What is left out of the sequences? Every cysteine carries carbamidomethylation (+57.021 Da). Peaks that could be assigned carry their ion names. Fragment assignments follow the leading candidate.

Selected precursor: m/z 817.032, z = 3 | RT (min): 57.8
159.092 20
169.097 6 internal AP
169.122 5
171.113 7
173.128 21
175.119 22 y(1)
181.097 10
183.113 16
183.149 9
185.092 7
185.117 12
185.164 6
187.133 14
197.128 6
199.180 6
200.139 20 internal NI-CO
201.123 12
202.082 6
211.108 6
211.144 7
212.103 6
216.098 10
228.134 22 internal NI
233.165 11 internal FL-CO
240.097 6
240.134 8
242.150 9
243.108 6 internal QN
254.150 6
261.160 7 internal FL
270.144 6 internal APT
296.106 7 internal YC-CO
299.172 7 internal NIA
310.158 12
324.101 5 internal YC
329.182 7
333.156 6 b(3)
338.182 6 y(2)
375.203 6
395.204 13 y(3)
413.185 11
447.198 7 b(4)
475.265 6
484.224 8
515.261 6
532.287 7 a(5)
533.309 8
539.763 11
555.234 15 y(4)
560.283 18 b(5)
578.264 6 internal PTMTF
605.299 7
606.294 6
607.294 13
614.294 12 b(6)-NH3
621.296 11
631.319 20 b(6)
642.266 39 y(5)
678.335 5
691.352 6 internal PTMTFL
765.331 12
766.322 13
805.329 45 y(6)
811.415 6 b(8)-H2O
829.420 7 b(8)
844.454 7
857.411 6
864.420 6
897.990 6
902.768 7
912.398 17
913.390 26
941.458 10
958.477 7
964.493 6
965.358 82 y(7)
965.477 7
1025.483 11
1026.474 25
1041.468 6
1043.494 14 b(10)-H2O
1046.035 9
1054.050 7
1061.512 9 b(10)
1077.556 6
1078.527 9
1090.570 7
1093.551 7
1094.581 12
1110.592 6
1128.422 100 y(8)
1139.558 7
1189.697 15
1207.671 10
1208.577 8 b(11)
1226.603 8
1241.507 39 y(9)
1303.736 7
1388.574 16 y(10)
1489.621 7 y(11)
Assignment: FGQNIAPTMTFLYCYSCGYR
Est. probability: 99%
Close rivals: nothing close
Explained intensity: 50% | Bond coverage: 16 of 19 | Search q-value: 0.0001 | Taxon: Drosophila melanogaster | Measured neutral mass: 2448.074 Da | Stretches of unproven order: F1-Q3, P7-T8

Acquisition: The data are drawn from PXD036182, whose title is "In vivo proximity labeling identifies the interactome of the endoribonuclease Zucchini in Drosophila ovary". This sample is of Drosophila melanogaster origin. Conditions of this sample: material: ovary; genotype: transgenic Zucchini-TurboID; treatment: bait: Zucchini-TurboID; extract: streptavidin-enriched biotinylated peptides. Cleaved with trypsin. Peptides were fragmented with HCD and the spectra were recorded on Orbitrap Eclipse.